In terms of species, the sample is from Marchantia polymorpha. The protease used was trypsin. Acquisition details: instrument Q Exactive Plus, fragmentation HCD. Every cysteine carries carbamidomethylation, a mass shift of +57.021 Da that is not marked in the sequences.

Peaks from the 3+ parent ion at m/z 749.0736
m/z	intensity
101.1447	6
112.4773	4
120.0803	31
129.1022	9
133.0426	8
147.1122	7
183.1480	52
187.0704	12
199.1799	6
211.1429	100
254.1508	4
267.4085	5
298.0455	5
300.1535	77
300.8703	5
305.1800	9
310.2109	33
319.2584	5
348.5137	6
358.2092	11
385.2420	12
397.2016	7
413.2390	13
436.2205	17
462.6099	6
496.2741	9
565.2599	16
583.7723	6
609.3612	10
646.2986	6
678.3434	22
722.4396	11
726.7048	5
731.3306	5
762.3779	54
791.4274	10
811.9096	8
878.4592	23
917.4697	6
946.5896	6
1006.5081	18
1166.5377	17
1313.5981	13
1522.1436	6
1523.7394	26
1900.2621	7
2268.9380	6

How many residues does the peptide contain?
It contains 20 residues.

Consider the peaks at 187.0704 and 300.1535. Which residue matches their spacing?
They sit 113.0831 apart, and that matches leucine or isoleucine (L/I) (residue mass 113.0841).

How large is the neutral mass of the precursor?
Using (m/z − 1.00728) × 3, the mass is 2244.199 Da.

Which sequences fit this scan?
1. ADLLPLVPLFCQSLLEMGTK, 99%

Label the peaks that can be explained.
{"internal LP": 211.1429, "b3": 300.1535, "y13^2": 762.3779, "internal LP-28": 183.1480, "internal PLV": 310.2109, "immonium F": 120.0803, "y13": 1523.7394, "y8": 878.4592, "y6": 678.3434, "y9": 1006.5081, "y4": 436.2205, "y10": 1166.5377, "y5": 565.2599, "y11": 1313.5981, "b4": 413.2390, "b2": 187.0704, "a4": 385.2420, "internal PLF": 358.2092, "b7": 722.4396, "y7": 791.4274, "y3": 305.1800, "y1-18": 129.1022, "y14^2": 811.9096, "immonium C(cam)": 133.0426, "y1": 147.1122, "internal PLFCQ": 646.2986, "y10^2": 583.7723}

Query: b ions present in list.
b2, b3, b4 and b7.

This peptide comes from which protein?
Peptidase M16C associated domain-containing protein (Mp_4g12970, A0AAF6B9C8), residues 680 to 699; the same sequence is also encoded elsewhere (other genes: 1).

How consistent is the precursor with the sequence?
Error +4.1 ppm vs. calculated m/z 749.0705.

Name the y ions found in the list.
y1, y3, y4, y5, y6, y7, y8, y9, y10, y11, y13 and y14.